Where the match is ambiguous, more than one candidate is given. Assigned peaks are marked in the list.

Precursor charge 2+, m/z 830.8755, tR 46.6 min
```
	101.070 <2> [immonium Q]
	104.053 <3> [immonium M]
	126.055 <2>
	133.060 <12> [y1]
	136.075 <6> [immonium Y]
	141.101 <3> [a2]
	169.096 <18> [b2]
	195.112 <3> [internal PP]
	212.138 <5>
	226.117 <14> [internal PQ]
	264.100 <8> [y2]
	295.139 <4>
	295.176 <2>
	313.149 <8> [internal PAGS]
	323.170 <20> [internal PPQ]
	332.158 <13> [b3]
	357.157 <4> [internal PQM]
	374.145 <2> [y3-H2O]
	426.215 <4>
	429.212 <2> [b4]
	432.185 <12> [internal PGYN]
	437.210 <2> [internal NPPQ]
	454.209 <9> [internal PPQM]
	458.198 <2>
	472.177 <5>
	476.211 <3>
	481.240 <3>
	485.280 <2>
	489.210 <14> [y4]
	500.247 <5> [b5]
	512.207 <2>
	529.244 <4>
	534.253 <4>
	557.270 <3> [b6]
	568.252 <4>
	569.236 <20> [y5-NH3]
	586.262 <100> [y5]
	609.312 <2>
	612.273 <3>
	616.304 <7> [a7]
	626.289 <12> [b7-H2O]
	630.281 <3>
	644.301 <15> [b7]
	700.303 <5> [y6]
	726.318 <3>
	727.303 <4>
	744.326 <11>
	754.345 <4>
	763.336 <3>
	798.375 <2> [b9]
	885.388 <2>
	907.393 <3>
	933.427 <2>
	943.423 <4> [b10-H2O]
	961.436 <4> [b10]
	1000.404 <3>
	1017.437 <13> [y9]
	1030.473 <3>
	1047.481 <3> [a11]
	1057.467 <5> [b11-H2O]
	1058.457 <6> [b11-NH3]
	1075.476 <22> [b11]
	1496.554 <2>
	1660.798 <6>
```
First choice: PAYPAGSPGYNPPQMN (confidence 0.99)
Mods: none; Theoretical neutral mass: 1659.7351 Da; Error: +0.8 ppm; Intensity explained: 80%; Bonds covered: 12 of 15; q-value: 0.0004; From protein: Galectin-4 (Lgals4, Q8K419); Protein positions: 166-181; Taxon: Mus musculus; Observed mass: 1659.736 Da; Order not fixed by the main ion series: P1-A2, P8-G9, P13-Q14

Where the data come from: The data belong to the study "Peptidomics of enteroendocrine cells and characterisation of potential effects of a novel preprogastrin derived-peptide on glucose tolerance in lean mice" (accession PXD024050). This sample is of Mus musculus origin. Peptidomics of mouse enteroendocrine cells (FACS-purified NeuroD1/YFP-positive cells), gastrointestinal tissue and primary intestinal culture supernatants to identify novel gut-derived peptides. Designs include regional comparison along the gut, basal versus forskolin/IBMX/glucose-stimulated secretion, and lean versus high fat diet-fed mice. Selected candidate peptides were then tested in vivo for effects on glucose tolerance. Peptides analyzed as is, no protease digest. The instrument was Q Exactive.